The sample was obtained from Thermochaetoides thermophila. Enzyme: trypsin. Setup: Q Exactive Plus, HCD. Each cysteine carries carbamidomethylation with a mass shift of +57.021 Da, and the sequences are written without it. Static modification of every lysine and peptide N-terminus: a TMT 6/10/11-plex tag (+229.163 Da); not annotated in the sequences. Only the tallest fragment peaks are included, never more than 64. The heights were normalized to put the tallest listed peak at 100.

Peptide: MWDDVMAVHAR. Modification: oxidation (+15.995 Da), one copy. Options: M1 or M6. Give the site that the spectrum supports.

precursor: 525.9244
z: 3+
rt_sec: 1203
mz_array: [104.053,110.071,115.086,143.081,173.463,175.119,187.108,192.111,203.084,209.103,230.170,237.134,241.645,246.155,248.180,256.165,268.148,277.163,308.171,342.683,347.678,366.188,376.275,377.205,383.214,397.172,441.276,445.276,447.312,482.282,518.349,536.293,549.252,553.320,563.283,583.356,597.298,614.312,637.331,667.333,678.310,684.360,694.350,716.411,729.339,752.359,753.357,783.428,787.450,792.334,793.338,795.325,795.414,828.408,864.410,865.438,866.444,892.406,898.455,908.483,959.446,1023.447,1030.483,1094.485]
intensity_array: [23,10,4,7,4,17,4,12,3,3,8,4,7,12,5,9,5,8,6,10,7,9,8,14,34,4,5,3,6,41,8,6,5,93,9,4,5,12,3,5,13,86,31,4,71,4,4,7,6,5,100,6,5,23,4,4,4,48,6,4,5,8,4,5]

The modification is located at M1, i.e. M[+15.9949]WDDVMAVHAR. Placement on M1 fits y(6) at 684.360, b(4) at 793.338 and b(5) at 892.406; placement on M6 does not.

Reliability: 99%
Fragment assignments:
ion	m/z
immonium M	104.053
immonium H	110.071
y(1)	175.119
y(3)++	192.111
int. MA	203.084
int. HA	209.103
intact tag	230.170
int. VH	237.134
y(4)++	241.645
y(2)	246.155
y(5)++	277.163
int. AVH	308.171
y(6)++	342.683
y(3)-NH3	366.188
b(1)	377.205
y(3)	383.214
y(4)	482.282
y(5)-NH3	536.293
y(5)	553.320
b(2)	563.283
b(3)-CH4SO	614.312
y(6)-NH3	667.333
b(3)	678.310
y(6)	684.360
b(4)-CH4SO	729.339
y(7)	783.428
b(4)	793.338
b(5)-CH4SO	828.408
a(5)	864.410
b(5)	892.406
y(8)	898.455
b(6)-CH4SO	959.446
b(6)	1023.447
b(7)-CH4SO	1030.483
b(7)	1094.485